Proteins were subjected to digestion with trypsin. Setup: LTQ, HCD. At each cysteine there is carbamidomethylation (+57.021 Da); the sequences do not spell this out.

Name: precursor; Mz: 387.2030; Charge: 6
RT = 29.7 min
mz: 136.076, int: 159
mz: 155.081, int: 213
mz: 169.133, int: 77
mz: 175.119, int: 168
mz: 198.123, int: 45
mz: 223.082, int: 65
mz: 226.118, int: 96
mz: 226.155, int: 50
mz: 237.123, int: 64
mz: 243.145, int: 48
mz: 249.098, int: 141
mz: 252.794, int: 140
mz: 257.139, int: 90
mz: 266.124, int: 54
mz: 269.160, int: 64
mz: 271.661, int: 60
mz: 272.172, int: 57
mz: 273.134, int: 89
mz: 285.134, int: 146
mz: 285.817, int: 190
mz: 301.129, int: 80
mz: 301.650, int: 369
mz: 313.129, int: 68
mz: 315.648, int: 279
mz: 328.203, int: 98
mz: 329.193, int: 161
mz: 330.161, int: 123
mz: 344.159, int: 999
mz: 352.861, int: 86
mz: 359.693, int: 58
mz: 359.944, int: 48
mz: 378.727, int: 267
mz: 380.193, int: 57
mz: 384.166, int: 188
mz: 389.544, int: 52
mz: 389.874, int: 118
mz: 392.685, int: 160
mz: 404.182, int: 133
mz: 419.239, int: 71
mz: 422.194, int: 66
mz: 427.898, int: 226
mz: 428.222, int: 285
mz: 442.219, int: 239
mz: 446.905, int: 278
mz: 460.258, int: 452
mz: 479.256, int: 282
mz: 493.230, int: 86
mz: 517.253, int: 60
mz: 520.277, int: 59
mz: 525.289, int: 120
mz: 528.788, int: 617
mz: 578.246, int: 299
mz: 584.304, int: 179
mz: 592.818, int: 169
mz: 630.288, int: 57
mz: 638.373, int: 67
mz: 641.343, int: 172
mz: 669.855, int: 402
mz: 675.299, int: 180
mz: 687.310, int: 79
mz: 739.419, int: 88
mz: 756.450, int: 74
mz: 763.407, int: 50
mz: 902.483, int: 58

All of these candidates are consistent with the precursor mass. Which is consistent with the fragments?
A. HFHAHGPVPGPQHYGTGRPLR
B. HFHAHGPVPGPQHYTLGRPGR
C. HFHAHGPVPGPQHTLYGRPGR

The answer is B, HFHAHGPVPGPQHYTLGRPGR. Matched b and y ions per candidate: 21 for A, 24 for B and 21 for C.

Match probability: 99%
Assigned peaks: 136.076 (immonium Y), 155.081 (int. GP), 175.119 (y1), 198.123 (int. PQ-CO), 226.118 (int. PQ), 257.139 (a2), 266.124 (int. QH), 271.661 (y5 2+), 273.134 (int. HY-CO), 285.134 (b2), 301.129 (int. HY), 315.648 (b5 2+), 328.203 (y6 2+), 329.193 (y3), 344.159 (b6 2+), 352.861 (y9 3+), 378.727 (y7 2+), 380.193 (int. PGPQ), 392.685 (b7 2+), 404.182 (b3-H2O), 422.194 (b3), 427.898 (y11 3+), 442.219 (b8 2+), 446.905 (y12 3+), 460.258 (y8 2+), 479.256 (y13 3+), 493.230 (b4), 517.253 (int. PGPQH), 520.277 (y9-NH3 2+), 525.289 (y5-NH3), 528.788 (y9 2+), 584.304 (y10-NH3 2+), 592.818 (y10 2+), 630.288 (b5), 638.373 (y6-NH3), 641.343 (y11 2+), 669.855 (y12 2+), 687.310 (b6), 739.419 (y7-NH3), 756.450 (y7), 902.483 (y8-NH3)